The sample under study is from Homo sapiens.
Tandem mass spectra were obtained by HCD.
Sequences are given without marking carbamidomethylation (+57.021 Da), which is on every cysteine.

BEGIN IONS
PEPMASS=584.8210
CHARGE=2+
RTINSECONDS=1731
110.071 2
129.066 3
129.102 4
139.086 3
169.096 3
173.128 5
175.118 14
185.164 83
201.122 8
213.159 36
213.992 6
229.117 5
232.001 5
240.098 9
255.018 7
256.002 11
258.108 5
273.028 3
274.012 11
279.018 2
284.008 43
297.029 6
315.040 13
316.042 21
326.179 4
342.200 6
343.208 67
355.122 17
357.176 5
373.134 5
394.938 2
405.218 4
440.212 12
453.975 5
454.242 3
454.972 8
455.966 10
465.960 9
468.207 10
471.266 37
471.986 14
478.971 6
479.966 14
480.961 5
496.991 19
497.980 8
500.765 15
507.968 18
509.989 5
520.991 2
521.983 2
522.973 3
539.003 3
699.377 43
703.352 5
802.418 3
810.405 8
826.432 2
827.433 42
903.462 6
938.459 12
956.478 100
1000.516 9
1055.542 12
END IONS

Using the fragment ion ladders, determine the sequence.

Precursor neutral mass is 1167.627 Da (m/z 584.8210, charge state 2+).

Take water plus a proton (19.018) as the start and read the y series from the C-terminus:
y1 175.118: +156.100 = R
y3 343.208: +168.090 = a gap consistent with A + P
y4 471.266: +128.058 = Q
y6 699.377: +228.111 = a gap consistent with D + L/I, or E + V, or M + P
y7 827.433: +128.056 = Q
y8 956.478: +129.045 = E
y9 1055.542: +99.064 = V
Mass difference, last y ion to MH+: 113.09 = L/I

b series read N-terminus first; origin at a proton (1.007):
b2 213.159: +212.152 = a gap consistent with L/I + V
b3 342.200: +129.041 = E
b? 826.432: +484.232 = residues left unassigned
What remains between the final b ion and the whole peptide (MH+, less water)? 324.19 = residues left unassigned

Partial sequence: LVEQ[228.111]Q[168.090]R. Any L could be I.

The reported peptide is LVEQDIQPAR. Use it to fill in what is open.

Gap 228.111 -> DI (228.111)
Gap 168.090 -> PA (168.090)
Peptide mass: 1167.625 Da (calculated).

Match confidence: confident, 99%
Ions assigned: y8 = 956.478, a2 = 185.164, y3 = 343.208, y6 = 699.377, y7 = 827.433, y4 = 471.266, b2 = 213.159, EQD-H2O internal = 355.122, y1 = 175.118, y9 = 1055.542, y8-H2O = 938.459, EQ-H2O internal = 240.098, y7-NH3 = 810.405, VE-CO internal = 201.122, b3 = 342.200, VE internal = 229.117, VEQ internal = 357.176, EQ internal = 258.108, EQD internal = 373.134, y3-NH3 = 326.179, y7-H2O++ = 405.218, y4-NH3 = 454.242, PA internal = 169.096, b7 = 826.432